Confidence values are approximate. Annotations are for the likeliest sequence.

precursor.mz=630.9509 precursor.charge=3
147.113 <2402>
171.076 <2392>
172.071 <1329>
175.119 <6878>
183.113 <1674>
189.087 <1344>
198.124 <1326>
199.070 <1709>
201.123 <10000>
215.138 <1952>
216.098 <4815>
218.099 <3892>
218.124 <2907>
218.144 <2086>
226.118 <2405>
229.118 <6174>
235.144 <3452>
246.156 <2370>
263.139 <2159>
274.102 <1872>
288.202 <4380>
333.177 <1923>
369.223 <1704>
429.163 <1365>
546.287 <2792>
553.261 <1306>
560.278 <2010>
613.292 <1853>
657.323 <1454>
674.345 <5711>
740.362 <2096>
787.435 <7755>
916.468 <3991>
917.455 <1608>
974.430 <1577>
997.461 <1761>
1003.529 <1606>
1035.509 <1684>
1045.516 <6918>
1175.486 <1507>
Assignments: 201.12 a2; 229.12 b2; 147.11 y1; 333.18 y3; 997.46 y9-64; 974.43 y8; 1175.49 y10
Peptide call: VETSEGLNSDLEM[+15.9949]HADK 0.90
Modified residues: oxidation on M13; Theoretical neutral mass: 1889.8313 Da; Precursor error: -0.2 ppm; Backbone bonds with an ion: 5 of 16; Protein match: Centromere protein F (CENPF, P49454); Protein's organism: Homo sapiens; Observed mass: 1889.831 Da

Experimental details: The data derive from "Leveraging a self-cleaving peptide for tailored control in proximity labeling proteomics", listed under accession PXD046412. The sample analysed here came from Homo sapiens. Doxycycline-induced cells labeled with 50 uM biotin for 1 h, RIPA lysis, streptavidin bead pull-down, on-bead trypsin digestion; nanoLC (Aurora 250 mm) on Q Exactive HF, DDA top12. Conditions of this sample: material: cells; extract: streptavidin pull-down of biotinylated proteins. Digestion enzyme: trypsin. Instrument of acquisition: Q Exactive HF. The software merged each recognised isotope cluster into one peak at charge 1.